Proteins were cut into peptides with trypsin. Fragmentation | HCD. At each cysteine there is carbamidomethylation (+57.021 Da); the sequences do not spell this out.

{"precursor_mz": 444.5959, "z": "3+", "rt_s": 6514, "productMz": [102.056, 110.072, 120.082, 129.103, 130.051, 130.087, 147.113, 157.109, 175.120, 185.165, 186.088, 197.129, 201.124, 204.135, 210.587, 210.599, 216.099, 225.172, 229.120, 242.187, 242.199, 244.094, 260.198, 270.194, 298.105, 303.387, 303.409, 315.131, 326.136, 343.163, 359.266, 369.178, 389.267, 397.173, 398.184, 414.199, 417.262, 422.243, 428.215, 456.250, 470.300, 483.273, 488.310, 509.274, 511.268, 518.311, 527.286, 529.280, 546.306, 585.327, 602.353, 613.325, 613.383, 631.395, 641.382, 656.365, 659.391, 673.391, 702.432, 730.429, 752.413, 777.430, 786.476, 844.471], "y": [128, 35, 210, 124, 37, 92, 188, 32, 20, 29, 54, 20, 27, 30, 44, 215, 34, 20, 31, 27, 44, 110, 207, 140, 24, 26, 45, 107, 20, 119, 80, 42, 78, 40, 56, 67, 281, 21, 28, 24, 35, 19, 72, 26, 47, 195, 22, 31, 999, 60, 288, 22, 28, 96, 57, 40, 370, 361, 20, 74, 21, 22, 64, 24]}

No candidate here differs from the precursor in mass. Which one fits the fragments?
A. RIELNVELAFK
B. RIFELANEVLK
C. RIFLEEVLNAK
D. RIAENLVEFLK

Which one? B, RIFELANEVLK.

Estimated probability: 99%
Ion assignments: 102.056 -> imm. E; 120.082 -> imm. F; 129.103 -> y1-H2O; 130.087 -> y1-NH3; 147.113 -> y1; 186.088 -> int AN; 201.124 -> int EV-CO; 216.099 -> int NE-CO; 229.120 -> int EV; 242.187 -> y2-H2O; 242.199 -> a2; 244.094 -> int NE; 260.198 -> y2; 270.194 -> b2; 315.131 -> int ANE; 343.163 -> int NEV; 359.266 -> y3; 389.267 -> a3; 414.199 -> int ANEV; 417.262 -> b3; 428.215 -> int ELAN; 456.250 -> int NEVL; 470.300 -> y4-H2O; 488.310 -> y4; 518.311 -> a4; 529.280 -> b4-NH3; 546.306 -> b4; 585.327 -> y5-NH3; 602.353 -> y5; 631.395 -> a5; 641.382 -> b5-H2O; 656.365 -> y6-NH3; 659.391 -> b5; 673.391 -> y6; 702.432 -> a6; 730.429 -> b6; 786.476 -> y7; 844.471 -> b7